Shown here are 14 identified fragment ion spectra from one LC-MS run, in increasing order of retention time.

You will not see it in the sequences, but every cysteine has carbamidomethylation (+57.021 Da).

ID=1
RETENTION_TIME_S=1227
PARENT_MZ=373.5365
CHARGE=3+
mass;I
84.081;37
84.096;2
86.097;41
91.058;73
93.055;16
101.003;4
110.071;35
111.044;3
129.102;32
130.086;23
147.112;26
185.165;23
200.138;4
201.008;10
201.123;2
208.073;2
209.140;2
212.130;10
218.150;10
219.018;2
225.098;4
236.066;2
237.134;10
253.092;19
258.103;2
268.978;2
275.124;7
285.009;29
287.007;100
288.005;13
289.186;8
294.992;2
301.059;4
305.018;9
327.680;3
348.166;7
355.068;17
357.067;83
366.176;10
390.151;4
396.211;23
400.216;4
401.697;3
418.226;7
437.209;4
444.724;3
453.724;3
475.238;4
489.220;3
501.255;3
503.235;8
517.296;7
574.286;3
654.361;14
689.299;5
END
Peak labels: y1 147.112; y2 218.150; y3 289.186; y4 418.226; y5 517.296; y6 654.361; y6++ 327.680; y7++ 396.211; y8++ 453.724; y1-H2O 129.102; y1-NH3 130.086; y2-H2O 200.138; y2-NH3 201.123; y4-H2O 400.216; y8-H2O++ 444.724; y9-H2O++ 501.255; a2 185.165; int LDH 366.176; int DHH 390.151; int DHHV 489.220; int LDHH 503.235; Imm-K-NH3 84.081; Imm-L/I 86.097; Imm-H 110.071
Putative peptide: VLDHHVEAAK (0.99)
Calculated monoisotopic mass: 1117.5880 Da
Share of listed intensity explained: 42%

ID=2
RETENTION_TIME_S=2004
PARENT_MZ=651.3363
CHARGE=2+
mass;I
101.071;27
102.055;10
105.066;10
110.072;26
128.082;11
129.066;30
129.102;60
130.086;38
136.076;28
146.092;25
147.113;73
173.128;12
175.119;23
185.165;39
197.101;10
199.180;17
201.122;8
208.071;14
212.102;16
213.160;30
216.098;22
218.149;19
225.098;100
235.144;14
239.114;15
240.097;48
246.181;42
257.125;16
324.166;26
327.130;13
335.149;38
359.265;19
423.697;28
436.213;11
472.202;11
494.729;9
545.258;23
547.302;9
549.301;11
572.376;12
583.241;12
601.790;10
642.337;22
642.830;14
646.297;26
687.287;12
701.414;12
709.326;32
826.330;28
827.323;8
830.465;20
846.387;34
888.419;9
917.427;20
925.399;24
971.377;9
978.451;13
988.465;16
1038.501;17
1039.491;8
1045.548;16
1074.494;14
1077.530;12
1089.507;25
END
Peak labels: y1 147.113; y2 246.181; y3 359.265; y5 572.376; y6 701.414; y7 830.465; y9 1045.548; b2 257.125; y1-H2O 129.102; y1-NH3 130.086; b2-H2O 239.114; b2-NH3 240.097; b3-NH3 327.130; b5-H2O 583.241; b7-H2O 826.330; b7-NH3 827.323; b8-H2O 925.399; a1 101.071; p-H2O++ 642.337; p-NH3++ 642.830; int EENV 472.202; Imm-E 102.055
Putative peptide: QQSQEENVIVK (0.99)
Calculated monoisotopic mass: 1300.6623 Da
Share of listed intensity explained: 38%

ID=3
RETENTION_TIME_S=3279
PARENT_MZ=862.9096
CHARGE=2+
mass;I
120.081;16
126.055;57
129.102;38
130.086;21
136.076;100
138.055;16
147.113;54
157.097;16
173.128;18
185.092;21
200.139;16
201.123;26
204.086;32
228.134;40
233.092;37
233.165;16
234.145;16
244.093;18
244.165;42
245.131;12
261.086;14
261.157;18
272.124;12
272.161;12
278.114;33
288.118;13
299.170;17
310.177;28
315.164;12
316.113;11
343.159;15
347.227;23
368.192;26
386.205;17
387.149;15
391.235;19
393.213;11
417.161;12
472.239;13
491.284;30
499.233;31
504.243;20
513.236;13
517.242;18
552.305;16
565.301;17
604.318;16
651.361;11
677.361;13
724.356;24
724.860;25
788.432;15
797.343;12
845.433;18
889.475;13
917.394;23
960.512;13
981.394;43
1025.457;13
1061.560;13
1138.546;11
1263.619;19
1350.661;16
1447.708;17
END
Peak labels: y1 147.113; y2 310.177; y4 552.305; y5 651.361; y6 788.432; y7 889.475; y8 960.512; y9 1061.560; y11 1263.619; y12 1350.661; y13 1447.708; y13++ 724.356; b2 278.114; y1-H2O 129.102; y1-NH3 130.086; y8-NH3++ 472.239; b2-NH3 261.086; int PSS 272.124; int DTA 288.118; int PSSD 387.149; Imm-Y 136.076; y13++ M+1 724.860
Putative peptide: YNPSSDTATHVELYK (0.99)
Calculated monoisotopic mass: 1723.8053 Da
Share of listed intensity explained: 38%

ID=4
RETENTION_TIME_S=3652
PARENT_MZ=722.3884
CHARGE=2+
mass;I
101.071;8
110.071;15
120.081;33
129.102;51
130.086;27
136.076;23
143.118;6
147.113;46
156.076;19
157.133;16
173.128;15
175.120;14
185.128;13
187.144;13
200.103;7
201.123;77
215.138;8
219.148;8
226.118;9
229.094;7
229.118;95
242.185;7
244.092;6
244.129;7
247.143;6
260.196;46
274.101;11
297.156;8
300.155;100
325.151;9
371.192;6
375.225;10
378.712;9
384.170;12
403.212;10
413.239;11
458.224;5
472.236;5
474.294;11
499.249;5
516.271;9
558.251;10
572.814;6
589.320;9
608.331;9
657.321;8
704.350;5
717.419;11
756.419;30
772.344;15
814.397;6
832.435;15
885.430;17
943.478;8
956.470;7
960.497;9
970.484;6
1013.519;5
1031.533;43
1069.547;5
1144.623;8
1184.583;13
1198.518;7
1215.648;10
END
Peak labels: y1 147.113; y2 260.196; y3 375.225; y4 474.294; y5 589.320; y6 717.419; y7 832.435; y8 960.497; y9 1031.533; y9++ 516.271; y10 1144.623; y10++ 572.814; y11 1215.648; y11++ 608.331; b2 229.118; b3 300.155; b4 413.239; b9 970.484; b10 1069.547; b11 1184.583; y1-H2O 129.102; y1-NH3 130.086; y2-H2O 242.185; y8-NH3 943.478; y8-NH3++ 472.236; y9-H2O 1013.519; a2 201.123; int LA-CO 157.133; int LA 185.128; int AQ 200.103; int QD 244.092; int DK 244.129; int DKDV 458.224; Imm-Q 101.071
Putative peptide: DLAIAQDKDVDLK (0.99)
Calculated monoisotopic mass: 1442.7617 Da
Share of listed intensity explained: 67%

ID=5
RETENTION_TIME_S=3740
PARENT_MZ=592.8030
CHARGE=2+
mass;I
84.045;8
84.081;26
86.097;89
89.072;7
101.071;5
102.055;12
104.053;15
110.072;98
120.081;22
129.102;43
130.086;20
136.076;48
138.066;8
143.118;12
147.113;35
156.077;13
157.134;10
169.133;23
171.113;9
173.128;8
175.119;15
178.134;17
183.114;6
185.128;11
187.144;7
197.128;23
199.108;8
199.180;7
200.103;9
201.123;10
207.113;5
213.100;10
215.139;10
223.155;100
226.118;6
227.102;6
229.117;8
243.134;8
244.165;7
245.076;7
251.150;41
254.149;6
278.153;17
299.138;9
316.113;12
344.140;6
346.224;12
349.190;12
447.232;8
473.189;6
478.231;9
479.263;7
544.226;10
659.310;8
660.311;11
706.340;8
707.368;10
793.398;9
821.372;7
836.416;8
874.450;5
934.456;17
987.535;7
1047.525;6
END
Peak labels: y1 147.113; y2 278.153; y3 349.190; y4 478.231; y6 706.340; y7 821.372; y8 934.456; b2 251.150; b4 479.263; b6 707.368; b7 836.416; y1-H2O 129.102; y1-NH3 130.086; b3-H2O 346.224; a2 223.155; int ID-CO 201.123; int ID 229.117; int DE 245.076; int DEA 316.113; int DIDE 473.189; Imm-E-H2O 84.045; Imm-K-NH3 84.081; Imm-L/I 86.097; Imm-E 102.055; Imm-M 104.053; Imm-H 110.072
Putative peptide: HIIDIDEAMK (0.99)
Calculated monoisotopic mass: 1183.5907 Da
Share of listed intensity explained: 61%

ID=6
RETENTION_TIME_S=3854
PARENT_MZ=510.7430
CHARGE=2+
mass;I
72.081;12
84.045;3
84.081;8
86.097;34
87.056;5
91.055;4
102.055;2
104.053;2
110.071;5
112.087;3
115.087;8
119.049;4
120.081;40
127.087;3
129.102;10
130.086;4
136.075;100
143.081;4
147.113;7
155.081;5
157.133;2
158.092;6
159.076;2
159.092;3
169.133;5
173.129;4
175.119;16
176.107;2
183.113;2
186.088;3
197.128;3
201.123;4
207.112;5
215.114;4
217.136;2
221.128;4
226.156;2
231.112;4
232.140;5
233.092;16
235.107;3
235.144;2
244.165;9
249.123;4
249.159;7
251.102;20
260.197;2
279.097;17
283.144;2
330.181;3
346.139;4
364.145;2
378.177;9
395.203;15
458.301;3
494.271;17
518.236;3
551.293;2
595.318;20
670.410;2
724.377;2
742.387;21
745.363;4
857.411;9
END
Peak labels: y1 175.119; y2 232.140; y3 395.203; y4 494.271; y5 595.318; y6 742.387; y7 857.411; b2 279.097; y1-NH3 158.092; y2-NH3 215.114; y3-NH3 378.177; y6-H2O 724.377; a2 251.102; int TV-CO 173.129; int TV-H2O 183.113; int TV 201.123; int FT-CO 221.128; int FT-H2O 231.112; int FT 249.123; Imm-V 72.081; Imm-R-NH3 112.087; Imm-F 120.081; Imm-Y 136.075
Putative peptide: YDFTVYGR (0.99)
Calculated monoisotopic mass: 1019.4712 Da
Share of listed intensity explained: 63%

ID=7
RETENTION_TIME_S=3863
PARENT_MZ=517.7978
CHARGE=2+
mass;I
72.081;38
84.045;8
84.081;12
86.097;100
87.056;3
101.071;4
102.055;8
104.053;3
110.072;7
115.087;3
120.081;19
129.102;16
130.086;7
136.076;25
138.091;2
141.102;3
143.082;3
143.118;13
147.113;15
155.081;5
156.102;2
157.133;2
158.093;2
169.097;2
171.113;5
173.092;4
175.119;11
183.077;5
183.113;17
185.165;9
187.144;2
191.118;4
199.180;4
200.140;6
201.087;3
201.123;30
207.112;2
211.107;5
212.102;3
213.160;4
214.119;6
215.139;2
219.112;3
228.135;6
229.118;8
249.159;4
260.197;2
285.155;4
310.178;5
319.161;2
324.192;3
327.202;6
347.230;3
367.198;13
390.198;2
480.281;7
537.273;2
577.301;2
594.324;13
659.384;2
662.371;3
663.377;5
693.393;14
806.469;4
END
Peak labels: y1 147.113; y2 310.178; y3 367.198; y4 480.281; y5 594.324; y6 693.393; y7 806.469; b2 229.118; y1-H2O 129.102; y1-NH3 130.086; y5-NH3 577.301; b2-H2O 211.107; b3-H2O 324.192; a1 102.055; a2 201.123; int IG-CO 143.118; int IG 171.113; int VI-CO 185.165; int NI-CO 200.140; int VI 213.160; int VN 214.119; int NI 228.135; int NIG 285.155; int IVN 327.202; Imm-V 72.081; Imm-E-H2O 84.045; Imm-K-NH3 84.081; Imm-L/I 86.097; Imm-N 87.056; Imm-Y 136.076
Putative peptide: EVIVNIGYK (0.99)
Calculated monoisotopic mass: 1033.5808 Da
Share of listed intensity explained: 73%

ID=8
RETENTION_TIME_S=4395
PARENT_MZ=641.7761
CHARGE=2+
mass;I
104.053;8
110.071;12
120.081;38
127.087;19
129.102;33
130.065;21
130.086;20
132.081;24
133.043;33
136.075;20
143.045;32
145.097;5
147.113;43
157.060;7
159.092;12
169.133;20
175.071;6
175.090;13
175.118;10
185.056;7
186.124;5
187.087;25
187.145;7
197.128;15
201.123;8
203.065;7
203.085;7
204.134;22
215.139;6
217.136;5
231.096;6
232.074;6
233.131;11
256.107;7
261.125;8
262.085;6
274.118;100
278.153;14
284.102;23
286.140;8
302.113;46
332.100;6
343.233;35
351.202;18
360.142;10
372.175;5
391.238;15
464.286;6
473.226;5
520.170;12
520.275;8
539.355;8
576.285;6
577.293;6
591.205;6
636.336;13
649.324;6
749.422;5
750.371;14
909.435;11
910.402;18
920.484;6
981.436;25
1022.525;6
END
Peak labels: y1 147.113; y2 278.153; y3 391.238; y4 520.275; y5 649.324; y6 750.371; y7 910.402; y8 981.436; b2 302.113; y1-H2O 129.102; y1-NH3 130.086; y2-NH3 261.125; b2-H2O 284.102; a2 274.118; int TEE 360.142; int EEL 372.175; int TEEL 473.226; int CTEE 520.170; Imm-M 104.053; Imm-C(cam) 133.043; Imm-W 159.092
Putative peptide: DWACTEELMK (0.99)
Calculated monoisotopic mass: 1281.5370 Da
Share of listed intensity explained: 47%

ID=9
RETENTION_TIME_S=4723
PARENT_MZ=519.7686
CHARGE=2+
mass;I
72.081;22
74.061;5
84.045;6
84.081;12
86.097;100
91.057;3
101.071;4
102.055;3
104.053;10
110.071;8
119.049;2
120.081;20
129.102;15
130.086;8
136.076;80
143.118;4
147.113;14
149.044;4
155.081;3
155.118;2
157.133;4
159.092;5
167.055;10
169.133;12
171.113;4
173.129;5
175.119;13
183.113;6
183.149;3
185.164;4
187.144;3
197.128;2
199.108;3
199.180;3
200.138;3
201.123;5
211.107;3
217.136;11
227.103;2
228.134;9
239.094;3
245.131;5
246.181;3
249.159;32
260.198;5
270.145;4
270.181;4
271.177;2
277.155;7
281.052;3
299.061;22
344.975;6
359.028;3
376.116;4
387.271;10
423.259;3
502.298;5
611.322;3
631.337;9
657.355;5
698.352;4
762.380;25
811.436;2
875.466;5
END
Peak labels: y1 175.119; y3 387.271; y4 502.298; y5 631.337; y6 762.380; y7 875.466; b2 277.155; y2-NH3 271.177; a2 249.159; int LM-CO 217.136; int LM 245.131; int MED 376.116; Imm-V 72.081; Imm-E-H2O 84.045; Imm-L/I 86.097; Imm-E 102.055; Imm-M 104.053; Imm-Y 136.076
Putative peptide: YLMEDVLR (0.99)
Calculated monoisotopic mass: 1037.5216 Da
Share of listed intensity explained: 58%

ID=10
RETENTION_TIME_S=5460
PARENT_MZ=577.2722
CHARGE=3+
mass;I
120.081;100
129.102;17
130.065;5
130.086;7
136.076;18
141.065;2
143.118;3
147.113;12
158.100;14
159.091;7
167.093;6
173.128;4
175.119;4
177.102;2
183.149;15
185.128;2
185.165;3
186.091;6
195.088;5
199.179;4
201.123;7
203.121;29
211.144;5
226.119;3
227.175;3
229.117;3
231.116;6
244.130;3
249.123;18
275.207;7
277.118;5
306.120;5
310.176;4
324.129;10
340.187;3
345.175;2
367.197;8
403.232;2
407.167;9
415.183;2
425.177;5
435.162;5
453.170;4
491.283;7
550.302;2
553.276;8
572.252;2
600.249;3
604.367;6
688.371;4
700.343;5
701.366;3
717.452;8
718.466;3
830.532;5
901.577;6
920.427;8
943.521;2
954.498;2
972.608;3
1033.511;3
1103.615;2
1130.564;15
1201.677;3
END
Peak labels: y1 147.113; y2 310.176; y3 367.197; y4 553.276; y5 700.343; y7 920.427; y8 1033.511; y9 1130.564; b2 277.118; y1-H2O 129.102; y1-NH3 130.086; a2 249.123; int GH-CO 167.093; int PI-CO 183.149; int GH 195.088; int PI 211.144; int EGH-H2O 306.120; int EGH 324.129; int EEGH 453.170; Imm-F 120.081; Imm-Y 136.076; Imm-W 159.091
Putative peptide: FEEGHPIGYFWGYK (0.99)
Calculated monoisotopic mass: 1728.7936 Da
Share of listed intensity explained: 59%

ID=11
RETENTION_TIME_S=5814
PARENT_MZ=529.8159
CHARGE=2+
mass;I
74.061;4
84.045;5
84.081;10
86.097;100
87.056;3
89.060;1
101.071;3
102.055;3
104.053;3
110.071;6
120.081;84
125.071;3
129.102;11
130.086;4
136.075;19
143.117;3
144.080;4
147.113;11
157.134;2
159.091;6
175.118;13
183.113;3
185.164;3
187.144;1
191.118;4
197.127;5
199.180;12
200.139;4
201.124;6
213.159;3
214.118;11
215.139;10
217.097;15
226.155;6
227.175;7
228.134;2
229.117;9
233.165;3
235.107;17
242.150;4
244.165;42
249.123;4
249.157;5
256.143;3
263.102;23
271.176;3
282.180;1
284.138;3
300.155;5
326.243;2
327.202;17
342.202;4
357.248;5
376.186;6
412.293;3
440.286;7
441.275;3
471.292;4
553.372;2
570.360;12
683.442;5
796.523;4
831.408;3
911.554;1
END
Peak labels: y1 147.113; y2 244.165; y3 357.248; y4 471.292; y5 570.360; y6 683.442; y7 796.523; y8 911.554; b2 263.102; b3 376.186; y1-H2O 129.102; y1-NH3 130.086; y2-H2O 226.155; a2 235.107; int IV-CO 185.164; int LI-CO 199.180; int NI-CO 200.139; int DL-CO 201.124; int IV 213.159; int VN 214.118; int LI 227.175; int NI 228.134; int DL 229.117; int LIV 326.243; int IVN 327.202; int DLI 342.202; int LIVN 440.286; Imm-K-NH3 84.081; Imm-L/I 86.097; Imm-N 87.056; Imm-F 120.081
Putative peptide: FDLIVNIPK (0.99)
Calculated monoisotopic mass: 1057.6172 Da
Share of listed intensity explained: 74%

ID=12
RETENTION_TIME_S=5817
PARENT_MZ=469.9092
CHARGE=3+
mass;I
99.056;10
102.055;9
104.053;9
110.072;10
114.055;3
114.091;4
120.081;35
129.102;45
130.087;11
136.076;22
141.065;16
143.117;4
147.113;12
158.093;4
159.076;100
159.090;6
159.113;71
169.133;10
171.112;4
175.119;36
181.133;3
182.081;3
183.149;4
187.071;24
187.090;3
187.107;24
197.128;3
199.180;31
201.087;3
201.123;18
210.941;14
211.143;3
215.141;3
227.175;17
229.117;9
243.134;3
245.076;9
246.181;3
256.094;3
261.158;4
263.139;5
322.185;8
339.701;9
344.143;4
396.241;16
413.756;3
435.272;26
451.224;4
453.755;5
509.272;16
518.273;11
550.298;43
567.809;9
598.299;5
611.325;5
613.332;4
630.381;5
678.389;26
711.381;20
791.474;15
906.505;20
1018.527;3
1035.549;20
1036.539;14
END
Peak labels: y1 175.119; y2 322.185; y3 435.272; y4 550.298; y5 678.389; y5++ 339.701; y6 791.474; y6++ 396.241; y7 906.505; y7++ 453.755; y8 1035.549; y8++ 518.273; y9++ 567.809; y10++ 611.325; b2 187.071; y1-NH3 158.093; y8-NH3 1018.527; y8-H2O++ 509.272; b3-H2O 256.094; a2 159.076; int SV-CO 159.113; int SV 187.107; int VE-CO 201.123; int VE 229.117; int ED 245.076; int LF 261.158; int VED 344.143; Imm-E 102.055; Imm-F 120.081
Putative peptide: DASVEDLKDLFR (0.99)
Calculated monoisotopic mass: 1406.7042 Da
Share of listed intensity explained: 65%

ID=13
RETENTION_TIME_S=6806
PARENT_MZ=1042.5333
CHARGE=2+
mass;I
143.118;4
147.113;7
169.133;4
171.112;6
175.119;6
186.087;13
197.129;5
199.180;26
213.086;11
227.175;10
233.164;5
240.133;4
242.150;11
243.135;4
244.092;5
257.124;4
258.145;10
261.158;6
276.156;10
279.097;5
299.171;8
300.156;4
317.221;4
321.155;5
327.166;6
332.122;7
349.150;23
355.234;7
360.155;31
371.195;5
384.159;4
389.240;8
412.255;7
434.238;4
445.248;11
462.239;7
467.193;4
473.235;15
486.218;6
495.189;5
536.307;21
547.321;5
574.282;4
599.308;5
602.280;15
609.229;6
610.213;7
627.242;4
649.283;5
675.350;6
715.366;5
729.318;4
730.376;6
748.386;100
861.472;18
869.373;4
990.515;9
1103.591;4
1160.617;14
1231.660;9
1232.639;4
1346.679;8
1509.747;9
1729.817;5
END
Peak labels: y1 147.113; y2 276.156; y3 389.240; y4 536.307; y6 748.386; y7 861.472; y8 990.515; y9 1103.591; y10 1160.617; y11 1231.660; y12 1346.679; y13 1509.747; y15 1729.817; b2 227.175; b3 355.234; b4 412.255; y2-H2O 258.145; y6-H2O 730.376; a2 199.180; int GL-CO 143.118; int GL 171.112; int QG 186.087; int PD 213.086; int FI-CO 233.164; int IQ 242.150; int LE 243.135; int DAG 244.092; int FI 261.158; int YD 279.097; int IQG 299.171; int GLE 300.156; int QGY 349.150; int PDF 360.155; int AGLE 371.195; int PDFIE 602.280
Putative peptide: IIQGYYDAGLEIPDFIEK (0.99)
Calculated monoisotopic mass: 2083.0514 Da
Share of listed intensity explained: 74%

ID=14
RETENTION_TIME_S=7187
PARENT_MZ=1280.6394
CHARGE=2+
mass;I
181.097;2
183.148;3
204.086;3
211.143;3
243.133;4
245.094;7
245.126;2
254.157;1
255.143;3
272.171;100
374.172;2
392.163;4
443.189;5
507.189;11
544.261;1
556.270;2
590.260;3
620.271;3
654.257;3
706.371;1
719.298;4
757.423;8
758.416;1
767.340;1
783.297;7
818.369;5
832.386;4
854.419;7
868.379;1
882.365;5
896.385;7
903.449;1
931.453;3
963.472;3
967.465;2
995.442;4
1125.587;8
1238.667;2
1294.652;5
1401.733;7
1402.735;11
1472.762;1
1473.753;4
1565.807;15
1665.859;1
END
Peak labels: y2 272.171; y7 757.423; y11 1125.587; y12 1238.667; y15 1565.807; b2 211.143; b5 620.271; b6 767.340; b7 896.385; b8 995.442; y2-NH3 255.143; b5-CH4SO 556.270; b7-CH4SO 832.386; b8-CH4SO 931.453; a2 183.148; int EL 243.133; int PM(ox) 245.094; int PM(ox)F 392.163; int PM(ox)FD 507.189; int PM(ox)FDF 654.257; int PM(ox)FDFE 783.297
Putative peptide: IPM(ox)FDFEVPTELPGVDSGILDPR (0.90)
Calculated monoisotopic mass: 2559.2567 Da
Share of listed intensity explained: 72%

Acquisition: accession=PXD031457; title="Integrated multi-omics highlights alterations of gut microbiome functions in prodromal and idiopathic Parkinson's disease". Sample conditions: organism: human gut metagenome; material: feces. Enzyme: trypsin. Run on Q Exactive HF.